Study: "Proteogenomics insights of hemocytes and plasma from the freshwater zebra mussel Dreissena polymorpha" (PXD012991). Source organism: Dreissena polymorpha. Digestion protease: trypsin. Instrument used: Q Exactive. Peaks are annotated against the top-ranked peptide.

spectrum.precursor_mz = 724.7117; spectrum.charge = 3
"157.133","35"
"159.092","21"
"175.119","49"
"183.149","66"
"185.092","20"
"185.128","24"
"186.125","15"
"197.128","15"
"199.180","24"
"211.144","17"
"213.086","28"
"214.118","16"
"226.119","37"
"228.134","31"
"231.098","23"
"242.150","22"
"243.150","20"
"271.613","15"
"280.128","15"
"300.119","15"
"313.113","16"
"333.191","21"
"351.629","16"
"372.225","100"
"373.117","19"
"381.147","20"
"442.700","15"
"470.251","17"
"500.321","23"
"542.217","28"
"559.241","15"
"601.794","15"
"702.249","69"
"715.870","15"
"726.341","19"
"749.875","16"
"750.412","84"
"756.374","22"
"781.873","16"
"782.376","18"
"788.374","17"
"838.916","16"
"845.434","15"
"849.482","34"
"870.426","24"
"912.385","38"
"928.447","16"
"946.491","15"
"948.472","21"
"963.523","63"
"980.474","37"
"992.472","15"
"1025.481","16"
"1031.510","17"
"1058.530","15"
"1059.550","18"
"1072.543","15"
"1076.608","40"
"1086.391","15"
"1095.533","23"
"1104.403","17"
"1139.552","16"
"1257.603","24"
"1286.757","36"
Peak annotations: y3 +PQK 372.225, y4 +K 500.321, y6 +SY 750.412, y7 +V 849.482, y8 +N 963.523, y9 +L 1076.608, y11 +PI 1286.757, b2 +LA 185.128, b8 726.341, y4-NH3++ 242.150, y8-NH3 946.491, a2 157.133, internal PDS 300.119, internal PDSGGQ 542.217
ID: LAPDSGGQC(+57.02)PILNVSYKPQK
Assignment confidence: highly likely
Elemental formula: C95H154N26O30S | Cleavages seen: 9 of 19 | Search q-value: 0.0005 | Protein's organism: Dreissena polymorpha | Measured neutral mass: 2171.113 Da | Order not fixed by the main ion series: L1-A2, P3-Q8, P10-I11, S15-Y16, P18-K20